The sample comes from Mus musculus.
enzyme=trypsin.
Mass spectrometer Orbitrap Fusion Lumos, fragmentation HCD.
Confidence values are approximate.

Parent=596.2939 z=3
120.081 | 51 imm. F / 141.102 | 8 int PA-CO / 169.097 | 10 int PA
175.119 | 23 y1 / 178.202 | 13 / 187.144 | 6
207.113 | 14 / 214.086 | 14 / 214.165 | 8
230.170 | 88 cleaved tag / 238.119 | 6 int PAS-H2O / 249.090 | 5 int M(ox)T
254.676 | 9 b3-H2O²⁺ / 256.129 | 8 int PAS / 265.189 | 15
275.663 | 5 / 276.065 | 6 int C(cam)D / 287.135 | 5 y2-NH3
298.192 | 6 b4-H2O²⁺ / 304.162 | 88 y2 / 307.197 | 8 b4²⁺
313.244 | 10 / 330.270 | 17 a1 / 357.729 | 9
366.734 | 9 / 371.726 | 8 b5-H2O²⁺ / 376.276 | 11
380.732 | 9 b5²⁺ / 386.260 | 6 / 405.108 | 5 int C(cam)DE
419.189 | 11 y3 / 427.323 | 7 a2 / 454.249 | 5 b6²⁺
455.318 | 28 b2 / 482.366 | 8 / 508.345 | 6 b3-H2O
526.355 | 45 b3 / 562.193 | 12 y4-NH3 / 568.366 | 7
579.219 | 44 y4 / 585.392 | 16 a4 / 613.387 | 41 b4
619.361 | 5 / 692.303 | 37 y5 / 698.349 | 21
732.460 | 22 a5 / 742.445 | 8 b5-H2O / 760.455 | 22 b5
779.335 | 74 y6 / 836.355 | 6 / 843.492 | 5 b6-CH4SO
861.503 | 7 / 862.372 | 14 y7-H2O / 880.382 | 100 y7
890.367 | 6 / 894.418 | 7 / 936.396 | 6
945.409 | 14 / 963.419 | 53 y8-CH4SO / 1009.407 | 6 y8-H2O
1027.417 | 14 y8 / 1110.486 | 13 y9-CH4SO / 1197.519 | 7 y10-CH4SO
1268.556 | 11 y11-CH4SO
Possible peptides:
- K(tmt)PASFM(ox)TSIC(cam)DER	99%
Elemental formula: C72[13C]4H124N19[15N]O25S2
Calculated mass: 1785.8592 Da
Share of listed intensity explained: 82%
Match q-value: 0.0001
Source protein: ATP-citrate synthase (Acly, Q91V92)
Precursor neutral mass: 1785.860 Da
Residues whose order the peaks leave open: K1-P2